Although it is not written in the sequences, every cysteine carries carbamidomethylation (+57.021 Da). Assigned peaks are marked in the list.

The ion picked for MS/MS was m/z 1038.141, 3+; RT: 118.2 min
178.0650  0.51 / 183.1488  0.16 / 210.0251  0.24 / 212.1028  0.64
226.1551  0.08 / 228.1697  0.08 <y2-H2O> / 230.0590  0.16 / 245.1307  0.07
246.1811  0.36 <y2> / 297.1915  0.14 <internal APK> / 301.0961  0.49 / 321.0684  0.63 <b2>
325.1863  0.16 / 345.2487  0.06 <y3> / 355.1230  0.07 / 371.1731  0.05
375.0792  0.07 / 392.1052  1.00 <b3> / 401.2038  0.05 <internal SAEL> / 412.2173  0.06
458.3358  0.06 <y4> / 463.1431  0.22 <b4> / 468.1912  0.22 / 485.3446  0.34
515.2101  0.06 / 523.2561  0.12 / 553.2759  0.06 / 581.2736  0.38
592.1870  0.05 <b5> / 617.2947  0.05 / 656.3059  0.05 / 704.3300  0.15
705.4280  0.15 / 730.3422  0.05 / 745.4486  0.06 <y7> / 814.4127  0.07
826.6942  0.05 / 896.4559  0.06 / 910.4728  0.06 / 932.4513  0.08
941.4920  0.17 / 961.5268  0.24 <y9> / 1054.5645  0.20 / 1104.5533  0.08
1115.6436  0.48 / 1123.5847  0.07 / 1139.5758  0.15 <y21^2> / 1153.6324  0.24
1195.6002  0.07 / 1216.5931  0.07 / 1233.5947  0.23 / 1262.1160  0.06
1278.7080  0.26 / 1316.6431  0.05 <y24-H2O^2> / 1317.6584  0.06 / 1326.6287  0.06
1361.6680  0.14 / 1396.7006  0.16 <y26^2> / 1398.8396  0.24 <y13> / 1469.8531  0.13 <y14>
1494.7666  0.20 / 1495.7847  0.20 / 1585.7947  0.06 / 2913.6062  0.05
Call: CCAAEDQAACFTEEAPKLVSESAELVKV - 90%
Mods: only the fixed ones; Calculated mass: 3111.4199 Da; Intensity explained: 33%; Backbone bonds with an ion: 12 of 27; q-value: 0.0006; Neutral mass: 3111.401 Da; Order not fixed by the main ion series: D6-Q7, A8-E14, P16-V19, S20-E21, S22-E24, K27-V28

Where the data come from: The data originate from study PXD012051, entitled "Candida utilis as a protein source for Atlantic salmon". Source species: Salmo salar. The sample: material: blood plasma. Digestion of the proteins employed trypsin. Note that the instrument was Q Exactive.